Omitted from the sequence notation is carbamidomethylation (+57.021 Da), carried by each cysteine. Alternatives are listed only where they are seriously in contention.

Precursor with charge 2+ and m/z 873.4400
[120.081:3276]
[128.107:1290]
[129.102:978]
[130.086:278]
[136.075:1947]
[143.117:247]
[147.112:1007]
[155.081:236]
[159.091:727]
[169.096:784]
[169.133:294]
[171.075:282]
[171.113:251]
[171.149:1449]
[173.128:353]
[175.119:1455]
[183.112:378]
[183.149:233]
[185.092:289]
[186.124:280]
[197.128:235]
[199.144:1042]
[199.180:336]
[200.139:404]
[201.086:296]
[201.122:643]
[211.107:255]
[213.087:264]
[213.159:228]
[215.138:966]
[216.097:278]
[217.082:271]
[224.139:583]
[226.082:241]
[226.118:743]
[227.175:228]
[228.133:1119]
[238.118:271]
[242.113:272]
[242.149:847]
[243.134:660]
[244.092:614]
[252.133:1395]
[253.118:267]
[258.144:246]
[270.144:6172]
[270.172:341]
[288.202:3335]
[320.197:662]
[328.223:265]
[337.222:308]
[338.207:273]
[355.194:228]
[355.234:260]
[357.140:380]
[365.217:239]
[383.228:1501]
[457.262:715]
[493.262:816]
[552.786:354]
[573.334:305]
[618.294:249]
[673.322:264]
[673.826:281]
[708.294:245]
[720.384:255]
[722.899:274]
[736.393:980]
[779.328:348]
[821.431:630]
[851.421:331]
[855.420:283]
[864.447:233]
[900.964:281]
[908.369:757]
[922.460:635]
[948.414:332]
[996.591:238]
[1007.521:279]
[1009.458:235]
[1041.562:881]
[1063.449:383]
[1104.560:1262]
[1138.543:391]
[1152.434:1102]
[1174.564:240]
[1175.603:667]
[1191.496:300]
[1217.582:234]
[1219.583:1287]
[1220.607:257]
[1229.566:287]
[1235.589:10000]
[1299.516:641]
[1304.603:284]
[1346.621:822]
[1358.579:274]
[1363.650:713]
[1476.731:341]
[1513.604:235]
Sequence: [+42.0106]-LNIQPSEADYAVDIR
Match confidence: 99%
Not ruled out: none in contention
Precursor mass error: +1.3 ppm; Bond coverage: 10 of 14; Taxon: Homo sapiens; Measured neutral mass: 1744.865 Da; Order not shown by the fragments: L1-N2, S6-E7, A11-D13
Labelled peaks:
y11 1235.589
b2 270.144
y2 288.202
imm(Y) 136.075
b3 383.228
y1 175.119
b2-H2O 252.133
a1 128.107
int(NI) 228.133
y6 736.393
a2 242.149
y12-NH3 1346.621
int(QP) 226.118
y12 1363.650
y8 922.460
int(NI-CO) 200.139
y10 1138.543
y13 1476.731
y7 851.421
y5 573.334
int(EA) 201.086
int(PS) 185.092
y12-H2O^2+i 673.826
int(SE) 217.082
b2-NH3 253.118
y12-H2O^2 673.322
a3 355.234
int(AV) 171.113
y11^2 618.294
int(AV-CO) 143.117
b3-H2O 365.217
y11-H2O 1217.582

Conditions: The sample is from Homo sapiens. Sample details: material: cultured cells; medium: RPMI 1640 with 10% fetal calf serum. Digestion was done with trypsin. How were the ions fragmented? By HCD.